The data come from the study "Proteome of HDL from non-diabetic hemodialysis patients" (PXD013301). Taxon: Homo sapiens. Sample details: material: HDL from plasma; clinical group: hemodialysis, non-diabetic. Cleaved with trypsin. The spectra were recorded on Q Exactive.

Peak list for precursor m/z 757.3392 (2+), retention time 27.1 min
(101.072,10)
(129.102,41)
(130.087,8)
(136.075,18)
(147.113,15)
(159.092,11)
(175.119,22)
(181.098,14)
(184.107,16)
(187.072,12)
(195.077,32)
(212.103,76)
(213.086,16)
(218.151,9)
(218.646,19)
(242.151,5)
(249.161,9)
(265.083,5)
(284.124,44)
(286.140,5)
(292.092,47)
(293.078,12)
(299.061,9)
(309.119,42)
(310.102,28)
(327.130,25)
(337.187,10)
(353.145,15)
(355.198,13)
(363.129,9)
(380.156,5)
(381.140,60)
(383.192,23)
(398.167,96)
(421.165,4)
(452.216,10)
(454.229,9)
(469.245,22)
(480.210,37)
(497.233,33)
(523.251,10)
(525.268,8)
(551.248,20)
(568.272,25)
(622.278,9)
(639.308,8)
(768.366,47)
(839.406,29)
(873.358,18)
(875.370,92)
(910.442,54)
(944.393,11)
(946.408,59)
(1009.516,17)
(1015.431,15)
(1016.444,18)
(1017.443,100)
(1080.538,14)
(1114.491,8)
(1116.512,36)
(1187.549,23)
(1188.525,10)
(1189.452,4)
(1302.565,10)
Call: NPDAVAAP(ox)YC(cam)YTR 70%
Labelled peaks:
1017.443 y8
398.167 b4
875.370 y6
212.103 b2
381.140 b4-NH3
946.408 y7
284.124 int PDA
309.119 b3-H2O
480.210 b5-NH3
1116.512 y9
497.233 b5
195.077 b2-NH3
310.102 b3-NH3
568.272 b6
327.130 b3
1187.549 y10
383.192 int PDAV
175.119 y1
551.248 b6-NH3
136.075 imm Y
213.086 int PD
184.107 a2
355.198 int VAAP(ox)
187.072 int DA
1302.565 y11
622.278 b7-NH3
454.229 int PDAVA
525.268 int PDAVAA
639.308 b7
380.156 b4-H2O
286.140 int DAV
242.151 int AVA